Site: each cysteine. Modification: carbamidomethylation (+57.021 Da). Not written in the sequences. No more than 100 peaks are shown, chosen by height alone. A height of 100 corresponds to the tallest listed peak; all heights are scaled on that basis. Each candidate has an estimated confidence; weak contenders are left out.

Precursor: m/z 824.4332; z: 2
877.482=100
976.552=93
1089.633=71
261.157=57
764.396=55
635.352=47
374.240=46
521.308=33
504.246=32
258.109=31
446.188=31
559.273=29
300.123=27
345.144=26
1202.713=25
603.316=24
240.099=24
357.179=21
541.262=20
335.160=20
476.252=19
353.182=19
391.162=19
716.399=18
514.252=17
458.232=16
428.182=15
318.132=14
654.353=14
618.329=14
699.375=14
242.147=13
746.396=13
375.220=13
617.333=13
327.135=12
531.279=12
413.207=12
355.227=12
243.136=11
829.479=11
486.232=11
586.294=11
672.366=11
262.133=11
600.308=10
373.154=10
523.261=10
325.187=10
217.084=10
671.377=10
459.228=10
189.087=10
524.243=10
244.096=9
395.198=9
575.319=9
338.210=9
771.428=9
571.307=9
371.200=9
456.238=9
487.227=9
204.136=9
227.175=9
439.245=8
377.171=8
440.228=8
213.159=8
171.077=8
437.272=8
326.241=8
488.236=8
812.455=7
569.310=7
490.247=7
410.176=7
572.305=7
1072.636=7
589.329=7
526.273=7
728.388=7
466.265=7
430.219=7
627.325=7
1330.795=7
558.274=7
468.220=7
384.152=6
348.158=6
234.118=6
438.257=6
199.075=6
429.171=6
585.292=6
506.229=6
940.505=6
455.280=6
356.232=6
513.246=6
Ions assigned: 171.077 b2-H2O | 189.087 b2 | 204.136 y2 | 213.159 LV internal | 217.084 SE internal | 227.175 LL internal | 240.099 EQ-H2O internal | 243.136 LE internal | 244.096 EN internal | 258.109 EQ internal | 261.157 y3 | 300.123 b3-H2O | 318.132 b3 | 345.144 SEQ internal | 356.232 y4-H2O | 357.179 LEN internal | 373.154 ENF-H2O internal | 374.240 y4 | 391.162 ENF internal | 428.182 b4-H2O | 429.171 b4-NH3 | 439.245 y8++ | 446.188 b4 | 504.246 LENF internal | 521.308 y5 | 531.279 a5 | 541.262 b5-H2O | 559.273 b5 | 618.329 y6-NH3 | 635.352 y6 | 654.353 b6-H2O | 672.366 b6 | 746.396 y7-H2O | 764.396 y7 | 771.428 b7 | 877.482 y8 | 976.552 y9 | 1089.633 y10 | 1202.713 y11 | 1330.795 y12
Proposed peptide: TSEQLLVLENFIGGK
Confidence in the match: 0.99
Modified residues: none
Organism: Sparus aurata
Neutral mass: 1646.852 Da
Order taken from the database: T1-S2, G14-K15

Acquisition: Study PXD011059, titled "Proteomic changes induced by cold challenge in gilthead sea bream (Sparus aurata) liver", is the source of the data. Sampled organism(s): Sparus aurata. Sample details: material: liver (pool of three fish); time: t1 (end of 4-week cooling to 11 °C); medium: experimental feed formulation; setting: recirculating aquaculture system tanks; extract: urea/thiourea/CHAPS protein extract, filter-aided tryptic digest. The protease used was trypsin. Spectrometer: Q-Tof Ultima.